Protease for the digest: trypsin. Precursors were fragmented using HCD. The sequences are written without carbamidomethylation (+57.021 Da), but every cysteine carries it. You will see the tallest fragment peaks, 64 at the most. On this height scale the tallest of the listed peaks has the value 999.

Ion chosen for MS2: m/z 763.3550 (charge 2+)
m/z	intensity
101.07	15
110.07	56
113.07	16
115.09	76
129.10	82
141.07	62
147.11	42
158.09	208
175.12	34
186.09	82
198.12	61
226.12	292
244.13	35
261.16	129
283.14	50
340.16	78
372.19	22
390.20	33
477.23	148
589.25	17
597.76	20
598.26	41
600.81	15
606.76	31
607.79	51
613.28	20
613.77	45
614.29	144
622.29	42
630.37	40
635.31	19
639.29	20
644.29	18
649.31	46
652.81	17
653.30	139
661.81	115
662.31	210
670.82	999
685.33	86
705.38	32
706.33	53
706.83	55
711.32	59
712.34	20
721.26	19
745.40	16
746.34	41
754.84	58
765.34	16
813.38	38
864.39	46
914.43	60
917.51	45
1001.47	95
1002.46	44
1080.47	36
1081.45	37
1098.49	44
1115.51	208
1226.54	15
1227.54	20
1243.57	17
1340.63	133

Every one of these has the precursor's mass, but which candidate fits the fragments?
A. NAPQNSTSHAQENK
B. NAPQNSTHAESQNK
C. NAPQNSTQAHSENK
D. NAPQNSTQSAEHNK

C = NAPQNSTQAHSENK.

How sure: very high, 99%
Ion assignments:
* 147.11 = y_1
* 261.16 = y_2
* 390.20 = y_3
* 477.23 = y_4
* 614.29 = y_5
* 685.33 = y_6
* 813.38 = y_7
* 914.43 = y_8
* 1001.47 = y_9
* 1115.51 = y_10
* 1243.57 = y_11
* 622.29 = y_11^2
* 1340.63 = y_12
* 670.82 = y_12^2
* 706.33 = y_13^2
* 186.09 = b_2
* 283.14 = b_3
* 129.10 = y_1-18
* 244.13 = y_2-17
* 372.19 = y_3-18
* 1098.49 = y_10-17
* 1226.54 = y_11-17
* 613.28 = y_11-18^2
* 613.77 = y_11-17^2
* 661.81 = y_12-18^2
* 662.31 = y_12-17^2
* 158.09 = a_2
* 754.84 = precursor-17^2
* 198.12 = int PQ-28
* 226.12 = int PQ
* 340.16 = int PQN
* 101.07 = Q immonium
* 110.07 = H immonium
* 706.83 = y_13^2 M+1
* 1227.54 = y_11-17 M+1